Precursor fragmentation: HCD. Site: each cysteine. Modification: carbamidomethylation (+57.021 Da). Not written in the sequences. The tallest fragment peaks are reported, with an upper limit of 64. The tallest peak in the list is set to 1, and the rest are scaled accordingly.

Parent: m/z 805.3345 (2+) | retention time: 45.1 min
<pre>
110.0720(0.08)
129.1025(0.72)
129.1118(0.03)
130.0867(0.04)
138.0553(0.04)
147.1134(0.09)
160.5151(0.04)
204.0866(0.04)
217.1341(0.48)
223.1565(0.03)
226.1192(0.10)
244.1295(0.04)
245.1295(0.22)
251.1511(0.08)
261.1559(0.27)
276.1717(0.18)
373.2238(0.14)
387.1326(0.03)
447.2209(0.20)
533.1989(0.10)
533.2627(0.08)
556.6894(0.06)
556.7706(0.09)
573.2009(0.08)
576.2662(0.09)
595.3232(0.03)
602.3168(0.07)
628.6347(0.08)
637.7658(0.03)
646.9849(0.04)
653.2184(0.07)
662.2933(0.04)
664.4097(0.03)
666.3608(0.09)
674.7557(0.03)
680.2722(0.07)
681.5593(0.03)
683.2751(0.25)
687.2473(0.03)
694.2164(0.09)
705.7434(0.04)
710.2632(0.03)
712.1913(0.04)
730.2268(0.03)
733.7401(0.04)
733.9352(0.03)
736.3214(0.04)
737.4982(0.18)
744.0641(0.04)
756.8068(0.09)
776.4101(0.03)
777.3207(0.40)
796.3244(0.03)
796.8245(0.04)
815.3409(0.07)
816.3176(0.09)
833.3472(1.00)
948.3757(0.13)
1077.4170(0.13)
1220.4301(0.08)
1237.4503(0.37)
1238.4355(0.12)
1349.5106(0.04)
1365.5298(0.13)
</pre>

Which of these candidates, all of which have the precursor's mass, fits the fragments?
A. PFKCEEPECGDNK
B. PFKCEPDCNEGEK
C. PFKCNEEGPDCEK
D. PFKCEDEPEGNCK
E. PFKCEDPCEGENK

E - PFKCEDPCEGENK. Ion matches (b and y): 13 for A, 12 for B, 9 for C, 13 for D and 17 for E.

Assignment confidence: 99%
Peak labels: 129.1025 (y1-H2O) | 130.0867 (y1-NH3) | 147.1134 (y1) | 217.1341 (a2) | 244.1295 (y2-NH3) | 245.1295 (b2) | 261.1559 (y2) | 276.1717 (internal FK) | 373.2238 (b3) | 387.1326 (internal PCE) | 447.2209 (y4) | 533.2627 (b4) | 573.2009 (internal PCEGE) | 576.2662 (y5) | 662.2933 (b5) | 674.7557 (y11-NH3++) | 683.2751 (y11++) | 756.8068 (y12++) | 777.3207 (b6) | 796.3244 (prec-H2O++) | 796.8245 (prec-NH3++) | 815.3409 (y7-H2O) | 816.3176 (y7-NH3) | 833.3472 (y7) | 948.3757 (y8) | 1077.4170 (y9) | 1220.4301 (y10-NH3) | 1237.4503 (y10) | 1349.5106 (b11) | 1365.5298 (y11)